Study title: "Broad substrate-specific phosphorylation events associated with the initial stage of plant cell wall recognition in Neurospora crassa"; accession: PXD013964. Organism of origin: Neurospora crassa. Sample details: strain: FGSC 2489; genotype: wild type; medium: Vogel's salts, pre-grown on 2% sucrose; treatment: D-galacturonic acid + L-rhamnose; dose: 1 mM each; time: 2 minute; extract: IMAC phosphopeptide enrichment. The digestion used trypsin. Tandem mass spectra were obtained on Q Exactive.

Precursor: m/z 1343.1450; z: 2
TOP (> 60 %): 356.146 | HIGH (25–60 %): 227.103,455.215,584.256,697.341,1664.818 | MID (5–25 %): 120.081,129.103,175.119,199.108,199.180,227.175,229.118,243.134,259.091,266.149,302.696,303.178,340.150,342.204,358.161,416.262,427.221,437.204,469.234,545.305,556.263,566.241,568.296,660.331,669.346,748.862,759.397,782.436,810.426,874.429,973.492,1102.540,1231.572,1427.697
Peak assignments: y(1) +R 175.119; y(2) +Q 303.178; y(3) +L 416.262; y(4) +E 545.305; y(5) +D 660.331; y(6) +V 759.397; y(7) +D 874.429; y(8) +V 973.492; y(9) +E 1102.540; y(10) +E 1231.572; y(12) +PV 1427.697; b(2) +II 227.175; b(7) 810.426; y(13)-98^2+ 748.862; y(15)-98 1664.818; a(2) 199.180; internal-EEV-18 340.150; internal-VEL 342.204; internal-PEE 356.146; internal-EEV 358.161; internal-PEEV 455.215; internal-PEEVE 584.256; internal-PEEVEL 697.341
Ranked matches:
1. IIPEEVELPAS[+79.9663]PVEEVDVDELQR	99%
Mods: phosphorylation on S11
Chemical formula: C114H186N27O45P
Calculated mass: 2684.2834 Da
Mass error: -3.0 ppm
Matched intensity: 72%
Cleavages seen: 13 of 22
From protein: Involucrin repeat protein (NCU02793, V5IRA6)
Residues: 7504-7526
Protein's organism: Neurospora crassa
Residues whose order the peaks leave open: P3-E7, L8-S11, P12-V13